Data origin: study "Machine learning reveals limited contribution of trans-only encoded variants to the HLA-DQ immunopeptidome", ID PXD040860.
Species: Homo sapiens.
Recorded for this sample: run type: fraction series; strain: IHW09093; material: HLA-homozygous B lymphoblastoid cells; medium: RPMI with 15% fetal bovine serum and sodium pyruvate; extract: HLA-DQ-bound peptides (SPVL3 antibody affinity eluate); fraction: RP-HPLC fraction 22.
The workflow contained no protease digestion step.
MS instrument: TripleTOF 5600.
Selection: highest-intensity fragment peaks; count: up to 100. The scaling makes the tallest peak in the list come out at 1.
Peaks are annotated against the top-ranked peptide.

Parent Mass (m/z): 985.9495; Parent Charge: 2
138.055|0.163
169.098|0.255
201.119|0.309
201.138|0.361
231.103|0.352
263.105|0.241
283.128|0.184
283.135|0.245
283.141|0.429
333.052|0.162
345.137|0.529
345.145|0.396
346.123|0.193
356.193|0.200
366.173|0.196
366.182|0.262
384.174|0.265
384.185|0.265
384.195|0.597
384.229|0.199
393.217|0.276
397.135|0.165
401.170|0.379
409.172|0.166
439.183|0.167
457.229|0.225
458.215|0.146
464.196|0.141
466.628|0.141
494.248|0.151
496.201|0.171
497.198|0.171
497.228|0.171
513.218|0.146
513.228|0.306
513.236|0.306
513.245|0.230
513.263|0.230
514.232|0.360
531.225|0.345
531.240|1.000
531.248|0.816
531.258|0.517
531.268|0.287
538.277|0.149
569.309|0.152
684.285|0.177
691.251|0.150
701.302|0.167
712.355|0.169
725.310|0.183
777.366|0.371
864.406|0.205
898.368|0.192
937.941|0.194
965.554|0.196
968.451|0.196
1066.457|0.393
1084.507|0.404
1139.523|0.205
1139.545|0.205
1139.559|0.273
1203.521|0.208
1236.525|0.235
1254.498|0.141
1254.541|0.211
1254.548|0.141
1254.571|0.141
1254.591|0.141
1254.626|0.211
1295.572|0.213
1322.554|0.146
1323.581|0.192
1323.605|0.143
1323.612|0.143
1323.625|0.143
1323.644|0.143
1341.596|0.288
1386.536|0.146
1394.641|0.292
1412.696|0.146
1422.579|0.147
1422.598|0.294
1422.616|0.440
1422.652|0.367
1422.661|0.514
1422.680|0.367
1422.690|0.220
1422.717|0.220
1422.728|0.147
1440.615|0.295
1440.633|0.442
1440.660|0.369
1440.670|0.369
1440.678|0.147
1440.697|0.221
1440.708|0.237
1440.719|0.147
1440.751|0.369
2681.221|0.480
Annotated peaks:
| m/z | ion |
|---|---|
| 531.240 | y5 |
| 777.366 | b6 |
| 864.406 | b7 |
| 1139.523 | b10 |
| 1254.548 | b11 |
| 1341.596 | b12 |
| 1440.660 | b13 |
| 345.137 | y3-H2O |
| 346.123 | y3-NH3 |
| 513.228 | y5-H2O |
| 1236.525 | b11-H2O |
| 1323.581 | b12-H2O |
| 1422.652 | b13-H2O |
| 201.119 | a2 |
| 283.141 | internal PAN |
| 384.185 | internal PANT |
Hits:
#1 DLQPWHSFGADSVPANTE (prob. 90%)
Modified residues: none; Theoretical neutral mass: 1969.8806 Da; Share of listed intensity explained: 21%; Bond coverage: 6 of 17; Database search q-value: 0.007; Observed mass: 1969.884 Da